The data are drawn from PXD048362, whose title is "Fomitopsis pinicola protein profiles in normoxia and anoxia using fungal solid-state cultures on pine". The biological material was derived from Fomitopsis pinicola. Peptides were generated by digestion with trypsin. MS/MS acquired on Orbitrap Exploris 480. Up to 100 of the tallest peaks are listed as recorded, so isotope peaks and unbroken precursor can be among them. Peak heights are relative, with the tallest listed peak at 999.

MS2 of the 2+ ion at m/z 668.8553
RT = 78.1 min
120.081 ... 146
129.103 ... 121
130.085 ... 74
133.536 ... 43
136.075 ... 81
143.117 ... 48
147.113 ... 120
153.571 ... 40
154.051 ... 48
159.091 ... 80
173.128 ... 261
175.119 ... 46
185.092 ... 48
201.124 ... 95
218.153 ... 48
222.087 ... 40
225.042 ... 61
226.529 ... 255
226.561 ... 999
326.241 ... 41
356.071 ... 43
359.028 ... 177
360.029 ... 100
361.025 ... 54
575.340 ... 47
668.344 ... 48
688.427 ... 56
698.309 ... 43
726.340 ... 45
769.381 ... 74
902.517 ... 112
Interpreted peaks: y1 (147.11), y5 (575.34), y6 (688.43), y8 (902.52), b2 (201.12), y1-H2O (129.10), y1-NH3 (130.09), a2 (173.13)
Putative peptide: SLSM(+15.99)DVIDTLVK, 90%
Modified residues: oxidation on M4
Calculated mass: 1335.6956 Da
Intensity explained: 25%
Observed mass: 1335.696 Da